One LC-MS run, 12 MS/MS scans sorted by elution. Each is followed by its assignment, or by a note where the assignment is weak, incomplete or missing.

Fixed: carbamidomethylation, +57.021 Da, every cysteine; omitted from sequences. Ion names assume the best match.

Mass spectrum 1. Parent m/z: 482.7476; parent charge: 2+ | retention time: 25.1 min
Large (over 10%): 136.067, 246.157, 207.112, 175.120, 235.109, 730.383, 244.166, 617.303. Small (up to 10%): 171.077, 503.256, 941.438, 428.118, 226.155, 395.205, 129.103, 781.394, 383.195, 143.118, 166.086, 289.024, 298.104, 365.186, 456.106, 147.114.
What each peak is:
| m/z | ion |
|---|---|
| 175.120 | y1+ |
| 207.112 | a2+ |
| 235.109 | b2+ |
| 246.157 | y2+ |
| 503.256 | y5+ |
| 617.303 | y6+ |
| 730.383 | y7+ |
Suggested sequence: YALNAAN(deam)AR [99%]
Molecular formula: C41H65N13O14
Matched intensity: 41%
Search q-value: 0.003
Species: Brucella abortus
Measured neutral mass: 963.481 Da
Residues the ladder does not order: Y1-A2, A5-N7

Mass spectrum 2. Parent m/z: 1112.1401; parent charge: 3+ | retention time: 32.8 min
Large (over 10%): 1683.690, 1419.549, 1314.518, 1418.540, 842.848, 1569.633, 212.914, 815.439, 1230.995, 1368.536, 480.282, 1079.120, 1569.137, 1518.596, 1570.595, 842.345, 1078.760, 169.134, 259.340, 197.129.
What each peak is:
| m/z | ion |
|---|---|
| 169.134 | a2+ |
| 197.129 | b2+ |
| 480.282 | b5-H2O+ |
| 842.345 | y16++ |
| 842.848 | y16++ iso1 |
| 1314.518 | y12+ |
| 1418.540 | y27++ |
| 1518.596 | y29++ |
| 1569.137 | y30++ |
| 1569.633 | y15-NH3+ |
| 1683.690 | y16+ |
Suggested sequence: VPTSITCDECSGSGAKPGSQPTTCTMCSGSGR at M+1 [60%]
Measured neutral mass: 3333.398 Da (M+1 peak)

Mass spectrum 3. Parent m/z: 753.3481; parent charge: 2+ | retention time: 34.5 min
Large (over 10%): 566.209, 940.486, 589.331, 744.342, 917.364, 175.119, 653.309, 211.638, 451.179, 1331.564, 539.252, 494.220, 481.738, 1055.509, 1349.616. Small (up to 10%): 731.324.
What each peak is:
| m/z | ion |
|---|---|
| 175.119 | y1+ |
| 451.179 | b4+ |
| 566.209 | b5+ |
| 589.331 | y5+ |
| 744.342 | precursor-H2O++ |
| 917.364 | b8+ |
| 940.486 | y8+ |
| 1055.509 | y9+ |
| 1331.564 | b12+ |
Suggested sequence: AELDDHVDTIAER with a sodium ion in place of a proton (+21.982 Da); the site is not settled [40%]
Measured neutral mass: 1504.682 Da

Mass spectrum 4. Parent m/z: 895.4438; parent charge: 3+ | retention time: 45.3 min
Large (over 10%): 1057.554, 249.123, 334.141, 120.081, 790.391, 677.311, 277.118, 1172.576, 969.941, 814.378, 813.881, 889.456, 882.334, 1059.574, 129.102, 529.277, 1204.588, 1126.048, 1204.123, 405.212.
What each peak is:
| m/z | ion |
|---|---|
| 120.081 | immonium F |
| 129.102 | y1-H2O+ |
| 249.123 | a2+ |
| 277.118 | b2+ |
| 334.141 | b3+ |
| 529.277 | y10++ |
| 677.311 | y6+ |
| 790.391 | y7+ |
| 813.881 | b15++ |
| 814.378 | b15++ iso1 |
| 889.456 | y8+ |
| 969.941 | y18++ |
| 1057.554 | y10+ |
| 1126.048 | y21++ |
| 1172.576 | y11+ |
| 1204.123 | y23++ |
| 1204.588 | b23++ |
Suggested sequence: FEGVALKPHSGQMEDPAVLSENAEK at M+1 [90%]
Molecular formula: C116H183N31O40S
Matched intensity: 92%
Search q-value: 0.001
Species: Brucella abortus
Measured neutral mass: 2683.310 Da (M+1 peak)
Residues the ladder does not order: F1-E2, A5-K7, P8-E14, P16-A17, S20-A23, E24-K25

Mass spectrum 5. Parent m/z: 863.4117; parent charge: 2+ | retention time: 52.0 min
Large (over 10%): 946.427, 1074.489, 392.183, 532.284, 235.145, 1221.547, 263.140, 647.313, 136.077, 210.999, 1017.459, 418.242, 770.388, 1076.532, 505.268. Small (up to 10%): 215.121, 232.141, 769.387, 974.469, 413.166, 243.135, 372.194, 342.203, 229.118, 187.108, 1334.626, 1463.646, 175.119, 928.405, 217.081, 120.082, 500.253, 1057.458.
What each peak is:
| m/z | ion |
|---|---|
| 120.082 | immonium F |
| 136.077 | immonium Y |
| 175.119 | y1+ |
| 229.118 | int VE |
| 235.145 | a2+ |
| 243.135 | int EL |
| 263.140 | b2+ |
| 342.203 | int VEL |
| 392.183 | b3+ |
| 418.242 | y4+ |
| 505.268 | b4+ |
| 532.284 | y5+ |
| 647.313 | y6+ |
| 928.405 | y9-H2O+ |
| 946.427 | y9+ |
| 1017.459 | y10+ |
| 1057.458 | y11-NH3+ |
| 1074.489 | y11+ |
| 1221.547 | y12+ |
| 1334.626 | y13+ |
Suggested sequence: YVELFGAPSDN(deam)NAATR [80%]; else YVELFGAPSDNN(deam)AATR [20%]
Species: Brucella abortus
Measured neutral mass: 1724.809 Da

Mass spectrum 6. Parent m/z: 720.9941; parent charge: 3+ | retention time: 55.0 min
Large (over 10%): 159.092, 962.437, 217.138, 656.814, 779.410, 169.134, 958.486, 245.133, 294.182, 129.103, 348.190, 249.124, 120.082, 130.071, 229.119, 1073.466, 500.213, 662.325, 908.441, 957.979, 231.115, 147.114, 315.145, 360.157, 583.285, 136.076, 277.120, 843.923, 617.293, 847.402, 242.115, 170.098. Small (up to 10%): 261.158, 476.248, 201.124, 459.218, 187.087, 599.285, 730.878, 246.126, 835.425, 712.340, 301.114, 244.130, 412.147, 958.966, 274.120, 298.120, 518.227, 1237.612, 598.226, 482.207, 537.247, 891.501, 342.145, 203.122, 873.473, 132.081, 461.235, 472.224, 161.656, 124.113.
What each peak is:
| m/z | ion |
|---|---|
| 120.082 | immonium F |
| 129.103 | y1-H2O+ |
| 136.076 | immonium Y |
| 147.114 | y1+ |
| 159.092 | immonium W |
| 244.130 | y2-NH3+ |
| 249.124 | a2+ |
| 261.158 | y2+ |
| 277.120 | b2+ |
| 301.114 | int QN(deam)G |
| 348.190 | y3+ |
| 360.157 | b3-H2O+ |
| 459.218 | y4-NH3+ |
| 476.248 | y4+ |
| 518.227 | b5-H2O+ |
| 617.293 | b6-H2O+ |
| 662.325 | y5+ |
| 847.402 | y7+ |
| 962.437 | y8+ |
| 1073.466 | y9-NH3+ |
Suggested sequence: EFTGTVYSWQN(deam)GQWQSNK [90%]
Molecular formula: C97H133N25O32
Matched intensity: 39%
Species: Brucella abortus
Measured neutral mass: 2159.960 Da
Residues the ladder does not order: E1-F2, T3-Q10, G12-Q13

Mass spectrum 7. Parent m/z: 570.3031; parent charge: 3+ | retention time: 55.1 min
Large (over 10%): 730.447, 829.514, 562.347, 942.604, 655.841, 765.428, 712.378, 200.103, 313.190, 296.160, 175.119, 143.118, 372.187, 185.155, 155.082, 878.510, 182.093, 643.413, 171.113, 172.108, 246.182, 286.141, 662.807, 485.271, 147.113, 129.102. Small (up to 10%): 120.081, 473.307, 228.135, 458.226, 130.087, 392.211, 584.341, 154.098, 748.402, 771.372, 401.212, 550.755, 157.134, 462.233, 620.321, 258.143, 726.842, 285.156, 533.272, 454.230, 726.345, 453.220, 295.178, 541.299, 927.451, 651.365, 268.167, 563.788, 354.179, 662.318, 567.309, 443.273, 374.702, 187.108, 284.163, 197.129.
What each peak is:
| m/z | ion |
|---|---|
| 175.119 | y1+ |
| 258.143 | a3+ |
| 286.141 | b3+ |
| 392.211 | y6++ |
| 401.212 | y3+ |
| 563.788 | y9++ |
| 620.321 | y10++ |
| 655.841 | y11++ |
| 712.378 | y12++ |
Suggested sequence: N(deam)GLLAIDLDRPEPER [85%]
Molecular formula: C73H121N21O26
Matched intensity: 15%
Species: Brucella abortus
Measured neutral mass: 1707.887 Da
Residues the ladder does not order: N1-L3, D7-D9, R10-E12, P13-E14

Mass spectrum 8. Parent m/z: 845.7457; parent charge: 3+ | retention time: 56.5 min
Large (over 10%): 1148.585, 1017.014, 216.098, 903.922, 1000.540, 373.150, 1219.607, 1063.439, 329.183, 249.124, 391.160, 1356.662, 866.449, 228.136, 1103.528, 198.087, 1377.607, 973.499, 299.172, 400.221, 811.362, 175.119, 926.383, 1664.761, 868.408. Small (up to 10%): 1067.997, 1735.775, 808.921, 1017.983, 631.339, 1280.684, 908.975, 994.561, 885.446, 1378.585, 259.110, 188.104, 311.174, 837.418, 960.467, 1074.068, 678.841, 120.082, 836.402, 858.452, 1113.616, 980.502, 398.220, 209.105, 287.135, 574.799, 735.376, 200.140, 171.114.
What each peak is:
| m/z | ion |
|---|---|
| 175.119 | y1+ |
| 188.104 | a2+ |
| 198.087 | b2-H2O+ |
| 216.098 | b2+ |
| 287.135 | y2-NH3+ |
| 299.172 | int NIA |
| 311.174 | b3-H2O+ |
| 329.183 | b3+ |
| 400.221 | b4+ |
| 811.362 | y6+ |
| 868.408 | y15++ |
| 903.922 | y16++ |
| 926.383 | y7+ |
| 960.467 | y17++ |
| 1063.439 | y8+ |
| 1067.997 | y19++ |
| 1103.528 | y20++ |
| 1377.607 | y11+ |
| 1664.761 | y14+ |
| 1735.775 | y15+ |
Suggested sequence: NTLATNIAASSINSLHDSYEQER at M+1 [99%]
Molecular formula: C105H168N32O41
Matched intensity: 37%
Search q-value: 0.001
Species: Brucella abortus
Measured neutral mass: 2534.215 Da (M+1 peak)
Residues the ladder does not order: N1-T2, T5-N6, S10-I12, N13-L15, S18-E22

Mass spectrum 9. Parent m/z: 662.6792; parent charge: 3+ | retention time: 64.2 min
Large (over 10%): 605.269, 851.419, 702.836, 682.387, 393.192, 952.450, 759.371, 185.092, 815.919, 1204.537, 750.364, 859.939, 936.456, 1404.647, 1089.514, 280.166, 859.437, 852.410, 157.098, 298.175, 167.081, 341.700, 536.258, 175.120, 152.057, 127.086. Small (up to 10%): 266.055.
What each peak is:
| m/z | ion |
|---|---|
| 157.098 | int PS-CO |
| 167.081 | int PS-H2O |
| 175.120 | y1+ |
| 185.092 | int PS |
| 280.166 | int PSL-H2O |
| 298.175 | int PSL |
| 393.192 | y3+ |
| 536.258 | y9-H2O++ |
| 605.269 | y5+ |
| 702.836 | y12++ |
| 750.364 | y13-H2O++ |
| 759.371 | y13++ |
| 815.919 | y14++ |
| 851.419 | y7+ |
| 859.437 | y15++ |
| 859.939 | y15++ iso1 |
| 936.456 | y17++ |
| 952.450 | y8+ |
| 1089.514 | y9+ |
| 1204.537 | y10+ |
| 1404.647 | y12+ |
Suggested sequence: LGPSLISIDHTFVPDSMR at M+1 [99%]
Molecular formula: C88H141N23O27S
Matched intensity: 86%
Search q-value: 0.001
Species: Brucella abortus
Measured neutral mass: 1985.016 Da (M+1 peak)
Residues the ladder does not order: G2-P3, S7-I8, F12-V13, P14-D15, S16-M17

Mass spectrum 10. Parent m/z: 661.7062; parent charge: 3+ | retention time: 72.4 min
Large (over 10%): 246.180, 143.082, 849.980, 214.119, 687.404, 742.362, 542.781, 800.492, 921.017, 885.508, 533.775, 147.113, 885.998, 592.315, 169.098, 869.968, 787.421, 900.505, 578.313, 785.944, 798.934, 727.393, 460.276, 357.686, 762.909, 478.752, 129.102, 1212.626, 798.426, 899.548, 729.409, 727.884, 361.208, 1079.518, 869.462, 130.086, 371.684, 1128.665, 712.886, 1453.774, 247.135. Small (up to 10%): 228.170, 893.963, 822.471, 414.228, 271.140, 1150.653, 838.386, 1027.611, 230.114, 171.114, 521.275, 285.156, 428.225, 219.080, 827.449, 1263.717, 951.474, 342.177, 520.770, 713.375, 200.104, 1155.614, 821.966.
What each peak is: none made
Suggested sequence: no confident match
Measured neutral mass: 1982.097 Da

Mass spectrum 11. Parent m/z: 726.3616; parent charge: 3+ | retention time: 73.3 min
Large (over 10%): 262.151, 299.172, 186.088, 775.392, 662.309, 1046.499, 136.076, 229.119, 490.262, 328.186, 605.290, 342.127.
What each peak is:
| m/z | ion |
|---|---|
| 136.076 | immonium Y |
| 229.119 | b2+ |
| 262.151 | y2+ |
| 328.186 | b3+ |
| 342.127 | int PED |
| 490.262 | y4+ |
| 605.290 | y5+ |
| 662.309 | y6+ |
| 775.392 | y7+ |
| 1046.499 | y10+ |
Suggested sequence: VEVVTPEDYVGDVIGDLN(deam)SR [90%]
Molecular formula: C94H149N23O36
Matched intensity: 67%
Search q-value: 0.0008
Species: Brucella abortus
Measured neutral mass: 2176.063 Da
Residues the ladder does not order: V1-E2, V4-V10, G11-V13, L17-N18, S19-R20

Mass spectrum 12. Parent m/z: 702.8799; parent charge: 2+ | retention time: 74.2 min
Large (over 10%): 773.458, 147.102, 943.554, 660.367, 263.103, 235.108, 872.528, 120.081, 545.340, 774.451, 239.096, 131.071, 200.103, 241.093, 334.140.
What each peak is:
| m/z | ion |
|---|---|
| 120.081 | immonium F |
| 200.103 | int AQ |
| 235.108 | a2+ |
| 263.103 | b2+ |
| 334.140 | b3+ |
| 545.340 | y5+ |
| 660.367 | y6+ |
| 773.458 | y7+ |
| 872.528 | y8+ |
| 943.554 | y9+ |
Suggested sequence: DFAQAVLN(deam)GLISR [99%]
Molecular formula: C62H101N17O20
Matched intensity: 75%
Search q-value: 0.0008
Species: Brucella abortus
Measured neutral mass: 1403.745 Da
Residues the ladder does not order: D1-F2, G9-R13

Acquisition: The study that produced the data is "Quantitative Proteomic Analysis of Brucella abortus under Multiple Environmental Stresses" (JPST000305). Sample: Brucella abortus. Recorded for this sample: strain: 104-M; material: cells. Cleaved with trypsin. Spectra from Q Exactive.